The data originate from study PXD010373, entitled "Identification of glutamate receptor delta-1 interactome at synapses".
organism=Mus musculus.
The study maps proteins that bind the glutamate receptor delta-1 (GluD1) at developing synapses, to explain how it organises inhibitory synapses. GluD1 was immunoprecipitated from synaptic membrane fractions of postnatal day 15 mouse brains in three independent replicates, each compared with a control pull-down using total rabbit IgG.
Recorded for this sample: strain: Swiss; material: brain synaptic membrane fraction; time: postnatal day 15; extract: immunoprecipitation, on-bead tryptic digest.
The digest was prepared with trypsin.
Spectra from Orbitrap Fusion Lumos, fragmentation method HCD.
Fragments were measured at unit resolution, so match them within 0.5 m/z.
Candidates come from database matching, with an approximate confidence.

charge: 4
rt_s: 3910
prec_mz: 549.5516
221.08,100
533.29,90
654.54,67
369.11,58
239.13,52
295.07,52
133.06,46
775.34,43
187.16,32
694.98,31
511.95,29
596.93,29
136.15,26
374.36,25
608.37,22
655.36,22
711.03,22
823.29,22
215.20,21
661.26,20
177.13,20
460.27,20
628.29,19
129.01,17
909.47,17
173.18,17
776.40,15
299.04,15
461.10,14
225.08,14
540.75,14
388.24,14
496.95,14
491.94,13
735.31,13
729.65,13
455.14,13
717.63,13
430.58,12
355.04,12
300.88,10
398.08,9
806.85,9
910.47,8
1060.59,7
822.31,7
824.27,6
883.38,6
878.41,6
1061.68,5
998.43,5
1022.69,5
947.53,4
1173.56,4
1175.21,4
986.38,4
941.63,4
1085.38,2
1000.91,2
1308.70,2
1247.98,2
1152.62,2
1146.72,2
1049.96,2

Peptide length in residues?
19 residues.

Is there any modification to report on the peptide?
None.

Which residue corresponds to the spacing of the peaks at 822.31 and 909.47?
Difference 87.16, in line with serine (S) (residue mass 87.03).

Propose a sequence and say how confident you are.
ITRQEFIDGILSSKFPTSR
Confidence in the match: 99%

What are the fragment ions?
y4 (460.27); y6 (735.31); y7 (822.31); y8 (909.47); y8^2 (455.14); y9 (1022.69); y9^2 (511.95); y11^2 (596.93); y12^2 (654.54); y13^2 (711.03); y17^3 (661.26); y18^3 (694.98); b2 (215.20); b5 (628.29); b6 (775.34); b6^2 (388.24); b9 (1060.59); b10 (1173.56); a2 (187.16); b6 13C (776.40); y8 13C (910.47); b9 13C (1061.68)

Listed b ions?
b2, b5, b6, b9 and b10.

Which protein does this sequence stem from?
Dystonin (Dst, Q91ZU6), residues 7039 to 7057.